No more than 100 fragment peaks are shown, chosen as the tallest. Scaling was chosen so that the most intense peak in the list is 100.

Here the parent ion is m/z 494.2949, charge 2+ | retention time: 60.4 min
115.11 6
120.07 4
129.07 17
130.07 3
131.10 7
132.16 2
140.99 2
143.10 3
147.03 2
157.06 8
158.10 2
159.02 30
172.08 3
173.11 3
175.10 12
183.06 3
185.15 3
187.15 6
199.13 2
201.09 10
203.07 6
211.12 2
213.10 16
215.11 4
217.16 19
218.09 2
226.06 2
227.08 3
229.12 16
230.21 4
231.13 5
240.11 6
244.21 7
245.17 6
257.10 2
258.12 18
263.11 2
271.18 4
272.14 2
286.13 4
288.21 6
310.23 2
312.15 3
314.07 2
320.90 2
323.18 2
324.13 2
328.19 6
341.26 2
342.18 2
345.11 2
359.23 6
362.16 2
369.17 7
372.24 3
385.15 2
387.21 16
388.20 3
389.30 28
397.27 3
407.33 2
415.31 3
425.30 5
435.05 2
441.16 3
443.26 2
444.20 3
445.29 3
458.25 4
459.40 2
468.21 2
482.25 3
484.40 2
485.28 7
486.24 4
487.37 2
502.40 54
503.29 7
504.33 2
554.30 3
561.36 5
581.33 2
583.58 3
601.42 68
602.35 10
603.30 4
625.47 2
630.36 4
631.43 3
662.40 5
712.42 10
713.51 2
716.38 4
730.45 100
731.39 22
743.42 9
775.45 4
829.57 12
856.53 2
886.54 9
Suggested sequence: TGVEVLTLR (99%)
Calculated monoisotopic mass: 986.5760 Da
Precursor error: -0.8 ppm
Matched intensity: 59%
Backbone bonds with an ion: 8 of 8
Residues the ladder does not order: none
Assignments:
730.45: y6
601.42: y5
502.40: y4
159.02: b2
389.30: y3
731.39: y6 iso1
258.12: b3
387.21: b4
175.10: y1
829.57: y7
602.35: y5 iso1
712.42: y6-H2O
886.54: y8
369.17: b4-H2O
131.10: a2
503.29: y4 iso1
288.21: y2
240.11: b3-H2O
271.18: y2-NH3
372.24: y3-NH3
388.20: b4 iso1
140.99: b2-H2O
484.40: y4-H2O
581.33: b6-H2O
468.21: b5-H2O

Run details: The study's record names Rhizobium sp. Leaf68 and Sphingomonas sp. Leaf257. Enzymatic digestion was performed using trypsin. MS instrument: Orbitrap Fusion | fragmentation: HCD. Fragment tolerance: 0.5 m/z.